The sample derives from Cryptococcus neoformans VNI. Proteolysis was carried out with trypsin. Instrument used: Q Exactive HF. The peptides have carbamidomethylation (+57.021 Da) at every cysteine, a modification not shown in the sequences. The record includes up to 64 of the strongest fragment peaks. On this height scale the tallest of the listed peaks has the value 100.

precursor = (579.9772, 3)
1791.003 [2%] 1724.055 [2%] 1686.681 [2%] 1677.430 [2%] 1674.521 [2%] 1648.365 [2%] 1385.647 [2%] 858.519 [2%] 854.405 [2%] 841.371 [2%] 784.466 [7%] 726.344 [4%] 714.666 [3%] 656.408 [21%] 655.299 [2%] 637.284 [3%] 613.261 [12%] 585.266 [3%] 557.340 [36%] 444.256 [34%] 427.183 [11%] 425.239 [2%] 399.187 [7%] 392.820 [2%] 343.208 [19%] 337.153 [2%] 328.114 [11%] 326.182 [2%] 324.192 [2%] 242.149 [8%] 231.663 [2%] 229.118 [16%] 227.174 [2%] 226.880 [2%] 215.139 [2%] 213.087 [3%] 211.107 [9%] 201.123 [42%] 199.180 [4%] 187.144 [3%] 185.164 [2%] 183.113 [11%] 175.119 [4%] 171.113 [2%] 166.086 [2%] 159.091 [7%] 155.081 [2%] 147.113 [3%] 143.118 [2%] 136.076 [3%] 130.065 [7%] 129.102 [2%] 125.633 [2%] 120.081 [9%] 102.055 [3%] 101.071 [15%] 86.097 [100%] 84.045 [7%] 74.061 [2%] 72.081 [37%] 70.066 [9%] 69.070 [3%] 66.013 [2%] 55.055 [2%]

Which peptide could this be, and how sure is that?
* EVPDDVWIQVLTPAR	secure, 99%

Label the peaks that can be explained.
86.097 [L/I immonium], 201.123 [a2], 72.081 [V immonium], 557.340 [y5], 444.256 [y4], 656.408 [y6], 343.208 [y3], 229.118 [b2], 101.071 [Q immonium], 613.261 [int. PDDVW], 427.183 [int. VPDD], 328.114 [int. PDD], 70.066 [P immonium], 211.107 [b2-H2O], 242.149 [int. IQ], 84.045 [E-H2O immonium], 784.466 [y7], 159.091 [W immonium], 175.119 [y1], 726.344 [int. PDDVWI], 213.087 [int. PD], 637.284 [b6-H2O], 187.144 [int. LT-CO], 102.055 [a1], 841.371 [b7], 326.182 [y3-NH3], 215.139 [int. LT], 655.299 [b6], 74.061 [T immonium]

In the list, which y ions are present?
y1, y3, y4, y5, y6 and y7.

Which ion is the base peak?
Ion: L/I immonium. m/z: 86.097. Corresponds to the immonium ion of leucine or isoleucine.